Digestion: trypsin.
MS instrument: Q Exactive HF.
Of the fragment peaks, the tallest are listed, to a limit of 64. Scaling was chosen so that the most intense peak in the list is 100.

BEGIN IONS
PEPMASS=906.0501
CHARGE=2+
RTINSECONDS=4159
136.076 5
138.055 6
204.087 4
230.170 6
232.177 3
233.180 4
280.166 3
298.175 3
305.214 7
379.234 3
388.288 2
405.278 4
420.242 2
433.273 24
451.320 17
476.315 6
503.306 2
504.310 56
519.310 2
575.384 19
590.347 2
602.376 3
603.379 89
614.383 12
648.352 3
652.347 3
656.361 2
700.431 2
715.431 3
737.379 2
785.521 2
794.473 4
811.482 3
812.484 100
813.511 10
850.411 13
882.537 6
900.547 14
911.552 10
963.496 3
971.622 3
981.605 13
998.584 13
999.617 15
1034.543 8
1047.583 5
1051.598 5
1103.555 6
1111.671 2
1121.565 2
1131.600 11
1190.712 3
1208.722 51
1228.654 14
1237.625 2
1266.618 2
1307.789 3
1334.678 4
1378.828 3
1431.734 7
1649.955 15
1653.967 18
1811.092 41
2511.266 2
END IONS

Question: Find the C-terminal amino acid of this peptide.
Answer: Lysine, symbol K.

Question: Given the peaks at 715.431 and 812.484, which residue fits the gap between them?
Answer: The peaks are 97.053 apart, matching proline (P) with residue mass 97.053.

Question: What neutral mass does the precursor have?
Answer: 1810.086 Da, i.e. (m/z − 1.00728) × 2.

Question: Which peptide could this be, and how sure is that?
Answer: [TMTpro]-QAVPISVPTYK[TMTpro]
Confidence: 0.99

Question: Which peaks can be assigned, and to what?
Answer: 136.076 (imm. Y), 280.166 (internal PIS-18), 298.175 (internal PIS), 305.214 (intact tag), 405.278 (a1), 433.273 (b1), 451.320 (y1), 476.315 (a2), 504.310 (b2), 575.384 (a3), 603.379 (b3), 614.383 (y2), 700.431 (b4), 715.431 (y3), 785.521 (a5), 794.473 (y4-18), 812.484 (y4), 813.511 (b5), 882.537 (b6-18), 900.547 (b6), 911.552 (y5), 971.622 (a7), 981.605 (b7-18), 998.584 (y6), 999.617 (b7), 1111.671 (y7), 1190.712 (y8-18), 1208.722 (y8), 1307.789 (y9), 1378.828 (y10), 1811.092 (parent)